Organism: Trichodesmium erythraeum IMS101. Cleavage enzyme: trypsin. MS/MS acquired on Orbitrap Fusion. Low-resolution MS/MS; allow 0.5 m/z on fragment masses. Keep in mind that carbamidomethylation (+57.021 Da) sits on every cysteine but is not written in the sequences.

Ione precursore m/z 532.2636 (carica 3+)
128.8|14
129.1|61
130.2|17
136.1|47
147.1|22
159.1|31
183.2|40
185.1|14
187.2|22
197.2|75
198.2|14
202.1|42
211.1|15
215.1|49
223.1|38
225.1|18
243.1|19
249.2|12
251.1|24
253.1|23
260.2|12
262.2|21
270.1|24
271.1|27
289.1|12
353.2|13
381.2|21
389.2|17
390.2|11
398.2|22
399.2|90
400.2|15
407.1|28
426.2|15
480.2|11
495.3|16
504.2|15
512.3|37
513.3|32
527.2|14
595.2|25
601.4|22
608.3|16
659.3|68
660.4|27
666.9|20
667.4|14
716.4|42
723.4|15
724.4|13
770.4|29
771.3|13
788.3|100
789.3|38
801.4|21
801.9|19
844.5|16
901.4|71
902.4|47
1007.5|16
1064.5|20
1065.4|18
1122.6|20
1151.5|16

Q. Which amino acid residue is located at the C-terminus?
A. Lysine, K.

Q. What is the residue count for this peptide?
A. Peptide length = 13 residues.

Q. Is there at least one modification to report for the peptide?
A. No reportable modification.

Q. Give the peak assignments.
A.
788.3,y6
399.2,y3
901.4,y7
659.3,y5
129.1,y1-18
215.1,a2
136.1,imm(Y)
902.4,y7 M+1
789.3,y6 M+1
512.3,y4
660.4,y5 M+1
147.1,y1
381.2,y3-18
262.2,y2
1064.5,y8
243.1,b2
225.1,b2-18
1151.5,y9
495.3,y4-17
426.2,b4-18
400.2,y3 M+1
667.4,b11^2

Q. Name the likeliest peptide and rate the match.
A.
- ELSNSYLEFIHDK [0.99]